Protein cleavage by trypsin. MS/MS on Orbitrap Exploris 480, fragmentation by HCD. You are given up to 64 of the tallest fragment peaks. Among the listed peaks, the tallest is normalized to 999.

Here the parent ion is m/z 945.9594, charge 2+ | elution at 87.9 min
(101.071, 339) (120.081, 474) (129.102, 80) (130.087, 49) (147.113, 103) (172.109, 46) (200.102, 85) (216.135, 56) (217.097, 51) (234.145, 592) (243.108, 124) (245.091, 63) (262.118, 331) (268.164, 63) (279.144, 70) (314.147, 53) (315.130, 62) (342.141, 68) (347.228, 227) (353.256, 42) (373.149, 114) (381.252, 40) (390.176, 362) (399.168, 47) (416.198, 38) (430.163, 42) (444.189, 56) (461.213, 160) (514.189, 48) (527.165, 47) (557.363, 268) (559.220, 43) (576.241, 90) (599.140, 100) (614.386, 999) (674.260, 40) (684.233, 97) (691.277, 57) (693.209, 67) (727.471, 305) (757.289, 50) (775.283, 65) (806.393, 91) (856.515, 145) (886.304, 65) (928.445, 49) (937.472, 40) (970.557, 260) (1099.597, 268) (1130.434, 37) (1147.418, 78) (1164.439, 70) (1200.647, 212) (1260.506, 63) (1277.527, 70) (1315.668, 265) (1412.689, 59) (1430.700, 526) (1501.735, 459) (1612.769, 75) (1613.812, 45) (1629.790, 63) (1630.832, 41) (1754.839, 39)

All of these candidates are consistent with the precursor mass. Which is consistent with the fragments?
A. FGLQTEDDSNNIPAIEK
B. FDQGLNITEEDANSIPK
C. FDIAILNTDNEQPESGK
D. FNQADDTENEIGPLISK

Answer: D
Matching the b and y ions to the spectrum gives 1 for A, 1 for B, 1 for C and 20 for D.

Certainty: 0.99
Peak identities: {"Imm-Q": 101.071, "Imm-F": 120.081, "y1-H2O": 129.102, "y1-NH3": 130.087, "y1": 147.113, "internal QA-CO": 172.109, "internal QA": 200.102, "y2-H2O": 216.135, "y2": 234.145, "internal NQ": 243.108, "b2-NH3": 245.091, "b2": 262.118, "internal IGP": 268.164, "internal NQA": 314.147, "internal QAD": 315.130, "y3": 347.228, "b3-NH3": 373.149, "internal IGPL": 381.252, "b3": 390.176, "b4-NH3": 444.189, "b4": 461.213, "y5": 557.363, "b5-NH3": 559.220, "b5": 576.241, "y6": 614.386, "y7": 727.471, "b7-NH3": 775.283, "y15-H2O++": 806.393, "y8": 856.515, "y9": 970.557, "y10": 1099.597, "b10-NH3": 1147.418, "b10": 1164.439, "y11": 1200.647, "b11-NH3": 1260.506, "b11": 1277.527, "y12": 1315.668, "y13-H2O": 1412.689, "y13": 1430.700, "y14": 1501.735, "y15-NH3": 1612.769, "y15": 1629.790}